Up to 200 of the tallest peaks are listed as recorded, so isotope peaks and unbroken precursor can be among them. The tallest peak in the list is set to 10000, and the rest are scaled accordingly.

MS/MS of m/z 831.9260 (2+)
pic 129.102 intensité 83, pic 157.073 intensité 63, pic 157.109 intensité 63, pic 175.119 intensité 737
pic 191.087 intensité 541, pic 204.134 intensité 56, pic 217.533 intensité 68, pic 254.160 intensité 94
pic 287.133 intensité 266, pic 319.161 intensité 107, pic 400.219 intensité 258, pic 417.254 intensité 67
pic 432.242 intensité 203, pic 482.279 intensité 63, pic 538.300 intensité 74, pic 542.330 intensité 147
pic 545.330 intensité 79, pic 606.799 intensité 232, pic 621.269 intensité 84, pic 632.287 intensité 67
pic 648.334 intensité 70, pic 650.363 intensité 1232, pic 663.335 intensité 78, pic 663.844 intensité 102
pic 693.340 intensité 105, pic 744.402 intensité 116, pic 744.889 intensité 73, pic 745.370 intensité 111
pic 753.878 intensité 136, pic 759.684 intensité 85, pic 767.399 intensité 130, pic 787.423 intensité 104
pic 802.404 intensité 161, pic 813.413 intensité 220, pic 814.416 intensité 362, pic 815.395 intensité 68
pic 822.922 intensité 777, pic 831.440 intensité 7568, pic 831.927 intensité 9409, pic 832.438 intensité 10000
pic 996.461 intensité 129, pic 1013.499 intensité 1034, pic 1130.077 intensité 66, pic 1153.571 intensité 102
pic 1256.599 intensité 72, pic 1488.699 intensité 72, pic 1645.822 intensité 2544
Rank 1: RPQQPHGPDAQLYR
Probability: 0.99
Theoretical neutral mass: 1661.8386 Da
Error: -0.7 ppm
Intensity explained: 37%
Cleavages seen: 8 of 13
Source protein: Alkaline phosphatase D (phoD1, A0ABY3Z940)
Protein positions: 322-335
Organism: Streptomyces rimosus
Order not fixed by the main ion series: P5-H6, G7-D9, A10-Q11
Assigned peaks:
831.927  prec++
650.363  y5+
1013.499  b9+
822.922  prec-H2O++
175.119  y1+
606.799  b11++
753.878  y13++
996.461  b9-NH3+
744.402  b6+
745.370  y13-NH3++
1153.571  y10+
254.160  b2+
663.335  b12++
157.109  y1-H2O+

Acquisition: Taxon: Streptomyces rimosus subsp. rimosus. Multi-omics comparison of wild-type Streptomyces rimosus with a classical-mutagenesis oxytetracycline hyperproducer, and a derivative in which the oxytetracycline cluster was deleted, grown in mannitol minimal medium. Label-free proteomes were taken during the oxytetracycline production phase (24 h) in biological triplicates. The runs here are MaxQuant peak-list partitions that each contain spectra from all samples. Conditions of this sample: material: cells. The enzyme used for digestion was trypsin. Data acquired on Q Exactive HF. Where isotope peaks gave a fragment's charge, it was converted to its singly charged m/z.